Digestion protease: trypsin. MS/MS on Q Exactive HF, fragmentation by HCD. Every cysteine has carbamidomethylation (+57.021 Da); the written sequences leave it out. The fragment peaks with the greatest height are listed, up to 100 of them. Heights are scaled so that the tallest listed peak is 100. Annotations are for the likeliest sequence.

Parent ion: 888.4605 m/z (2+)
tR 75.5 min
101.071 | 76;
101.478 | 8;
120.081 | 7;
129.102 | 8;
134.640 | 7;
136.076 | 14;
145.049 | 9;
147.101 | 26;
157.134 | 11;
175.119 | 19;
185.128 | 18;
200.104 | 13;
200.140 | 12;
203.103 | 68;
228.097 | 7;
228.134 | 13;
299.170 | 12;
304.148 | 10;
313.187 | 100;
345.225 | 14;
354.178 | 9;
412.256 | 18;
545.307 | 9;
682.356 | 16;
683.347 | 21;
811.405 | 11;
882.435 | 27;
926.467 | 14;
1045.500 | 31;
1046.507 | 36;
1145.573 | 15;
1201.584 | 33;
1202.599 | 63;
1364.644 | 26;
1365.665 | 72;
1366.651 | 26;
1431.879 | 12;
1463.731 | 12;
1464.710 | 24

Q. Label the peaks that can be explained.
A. {"175.119": "y_1", "345.225": "y_3", "545.307": "y_5", "682.356": "y_6", "811.405": "y_7", "882.435": "y_8", "1045.500": "y_9", "1201.584": "y_11", "1364.644": "y_12", "1463.731": "y_13", "185.128": "b_2", "313.187": "b_3", "412.256": "b_4", "157.134": "a_2", "299.170": "int(AQV)", "101.071": "imm(Q)", "136.076": "imm(Y)", "1046.507": "y_9 13C"}

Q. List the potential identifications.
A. LAQVYGVYAEHAEAVR
P(correct): 99%

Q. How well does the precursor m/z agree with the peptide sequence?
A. Compared with the calculated m/z (888.4574), the error amounts to +3.5 ppm.